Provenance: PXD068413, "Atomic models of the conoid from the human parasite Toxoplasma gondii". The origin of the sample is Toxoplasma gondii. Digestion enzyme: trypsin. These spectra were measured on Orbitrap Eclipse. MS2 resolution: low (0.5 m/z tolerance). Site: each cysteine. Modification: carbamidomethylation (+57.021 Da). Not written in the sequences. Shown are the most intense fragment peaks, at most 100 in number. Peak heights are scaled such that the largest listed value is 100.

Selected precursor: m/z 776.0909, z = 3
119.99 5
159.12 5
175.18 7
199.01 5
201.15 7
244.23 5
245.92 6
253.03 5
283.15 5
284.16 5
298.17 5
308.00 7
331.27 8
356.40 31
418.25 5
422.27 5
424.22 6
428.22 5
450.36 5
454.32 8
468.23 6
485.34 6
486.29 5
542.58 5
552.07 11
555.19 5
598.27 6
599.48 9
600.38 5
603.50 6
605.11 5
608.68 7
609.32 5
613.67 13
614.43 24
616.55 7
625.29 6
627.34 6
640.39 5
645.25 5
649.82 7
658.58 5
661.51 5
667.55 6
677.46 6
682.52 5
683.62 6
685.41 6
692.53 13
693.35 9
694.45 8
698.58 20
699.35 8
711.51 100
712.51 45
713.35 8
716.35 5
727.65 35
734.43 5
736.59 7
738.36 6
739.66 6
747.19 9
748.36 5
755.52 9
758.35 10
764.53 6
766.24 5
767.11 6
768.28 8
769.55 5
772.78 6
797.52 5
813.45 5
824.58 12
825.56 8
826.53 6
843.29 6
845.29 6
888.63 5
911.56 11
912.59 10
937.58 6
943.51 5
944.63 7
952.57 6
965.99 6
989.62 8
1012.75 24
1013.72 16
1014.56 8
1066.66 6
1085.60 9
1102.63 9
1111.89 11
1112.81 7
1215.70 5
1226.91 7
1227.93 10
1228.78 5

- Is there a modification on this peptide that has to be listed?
  No.

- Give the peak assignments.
  175.18  y1+ +R
614.43  y6+
711.51  y7+ +P
356.40  y7++
824.58  y8+ +L
911.56  y9+ +S
1012.75  y10+ +T
989.62  b10+
1102.63  b11+ +L
552.07  b11++
1215.70  b12+ +L
685.41  b7-H2O+
1085.60  b11-NH3+
599.48  b12-H2O++ or b6-NH3+
712.51  y7+ 13C
825.56  y8+ 13C
1013.72  y10+ 13C

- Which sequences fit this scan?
  ENTGTLSASQLLVTSLPPIAASR
Estimated confidence: 99%
Alternative assignments: nothing close

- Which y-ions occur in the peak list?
  y1, y6, y7, y8, y9 and y10.

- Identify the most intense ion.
  It is y7+ at m/z 711.51: the last 7 residues (PPIAASR), charge 1+.

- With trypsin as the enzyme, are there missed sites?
  No, none.

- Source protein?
  Transporter (TGME49_220600, A0A125YKT5), residues 462 to 484.